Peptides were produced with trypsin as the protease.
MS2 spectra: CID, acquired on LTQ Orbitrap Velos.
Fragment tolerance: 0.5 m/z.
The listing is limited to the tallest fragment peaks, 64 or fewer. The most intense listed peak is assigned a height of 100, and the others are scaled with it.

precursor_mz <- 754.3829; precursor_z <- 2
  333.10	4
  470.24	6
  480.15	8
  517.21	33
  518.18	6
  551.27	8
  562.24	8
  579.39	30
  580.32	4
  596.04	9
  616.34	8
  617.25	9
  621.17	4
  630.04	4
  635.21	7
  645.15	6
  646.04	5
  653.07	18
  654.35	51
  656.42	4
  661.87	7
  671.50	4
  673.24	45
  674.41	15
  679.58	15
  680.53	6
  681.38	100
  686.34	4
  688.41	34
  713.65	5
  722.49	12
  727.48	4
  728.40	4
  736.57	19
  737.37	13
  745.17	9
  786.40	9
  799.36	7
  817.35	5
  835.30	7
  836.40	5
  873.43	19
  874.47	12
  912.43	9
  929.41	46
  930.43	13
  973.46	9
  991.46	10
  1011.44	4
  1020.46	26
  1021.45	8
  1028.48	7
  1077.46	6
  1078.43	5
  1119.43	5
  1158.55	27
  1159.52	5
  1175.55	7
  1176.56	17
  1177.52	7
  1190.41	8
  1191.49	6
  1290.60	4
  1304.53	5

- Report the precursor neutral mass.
  1506.751 Da, i.e. (m/z − 1.00728) × 2.

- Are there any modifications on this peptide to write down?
  Yes. Mods: oxidation on M6.

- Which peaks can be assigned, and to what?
  517.21 y5 | 616.34 y6 +V | 673.24 y7 +G | 786.40 y8 +L | 873.43 y9 +S | 1020.46 y10 +M(ox) | 654.35 y13^2+ +MGV | 635.21 b6 | 835.30 b8 +SL | 991.46 b10 +GV | 551.27 y11-18^2+ | 470.24 b5-18 | 617.25 b6-18 | 817.35 b8-18 | 973.46 b10-18 | 1158.55 b12-18 or y12-18 | 1176.56 y12 or b12 | 745.17 p-18^2+ | 518.18 y5 isotope | 674.41 y7 isotope | 836.40 b8 isotope | 874.47 y9 isotope | 1021.45 y10 isotope

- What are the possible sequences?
  SIMGVM(ox)SLGVGQNAK
ID confidence: 99%

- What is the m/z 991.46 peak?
  The peak at m/z 991.46 is the ion b10, which here means the first 10 residues (SIMGVMSLGV), charge 1+.

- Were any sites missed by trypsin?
  It has none.